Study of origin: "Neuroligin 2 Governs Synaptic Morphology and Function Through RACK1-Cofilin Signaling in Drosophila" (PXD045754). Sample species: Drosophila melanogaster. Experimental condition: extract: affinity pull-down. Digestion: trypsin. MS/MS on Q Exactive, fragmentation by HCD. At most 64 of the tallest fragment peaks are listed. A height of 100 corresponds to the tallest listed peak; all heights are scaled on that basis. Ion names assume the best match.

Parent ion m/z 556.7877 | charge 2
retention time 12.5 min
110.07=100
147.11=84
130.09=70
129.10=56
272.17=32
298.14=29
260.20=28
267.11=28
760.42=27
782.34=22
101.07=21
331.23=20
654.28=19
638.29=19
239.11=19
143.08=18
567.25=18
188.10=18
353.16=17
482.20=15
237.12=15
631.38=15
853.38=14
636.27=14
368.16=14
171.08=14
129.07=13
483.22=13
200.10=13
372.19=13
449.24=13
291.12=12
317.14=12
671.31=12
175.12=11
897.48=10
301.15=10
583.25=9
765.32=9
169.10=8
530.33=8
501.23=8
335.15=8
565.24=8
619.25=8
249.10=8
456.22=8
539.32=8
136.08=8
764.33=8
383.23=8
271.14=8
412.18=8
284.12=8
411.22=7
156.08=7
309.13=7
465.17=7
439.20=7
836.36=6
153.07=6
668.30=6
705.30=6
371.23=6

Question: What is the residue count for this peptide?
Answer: 10 residues in total.

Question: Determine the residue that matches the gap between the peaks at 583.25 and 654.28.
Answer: Difference 71.03, in line with alanine (A) (residue mass 71.04).

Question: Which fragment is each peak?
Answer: 147.11 = y1 +K | 260.20 = y2 +I | 331.23 = y3 +A | 530.33 = y5 +AQ | 631.38 = y6 +T | 760.42 = y7 +E | 897.48 = y8 +H | 449.24 = y8^2 | 353.16 = b3 +NTH | 482.20 = b4 +E | 583.25 = b5 +T | 654.28 = b6 +A | 782.34 = b7 +Q | 853.38 = b8 +A | 129.10 = y1-18 | 130.09 = y1-17 | 335.15 = b3-18 | 465.17 = b4-17 | 565.24 = b5-18 | 636.27 = b6-18 | 764.33 = b7-18 | 765.32 = b7-17 | 188.10 = a2 | 200.10 = int AQ | 239.11 = int TH | 267.11 = int HE | 271.14 = int AQA | 301.15 = int TAQ | 368.16 = int THE | 372.19 = int TAQA | 439.20 = int HETA | 101.07 = imm(Q) | 110.07 = imm(H)

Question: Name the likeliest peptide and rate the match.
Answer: NTHETAQAIK
Certainty: secure

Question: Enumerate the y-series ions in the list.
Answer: y1, y2, y3, y5, y6, y7 and y8.

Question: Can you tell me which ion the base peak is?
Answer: The m/z 110.07 peak is imm(H), meaning the immonium ion of histidine.

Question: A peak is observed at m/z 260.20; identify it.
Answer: What appears at m/z 260.20 is y2, namely the last 2 residues (IK), charge 1+.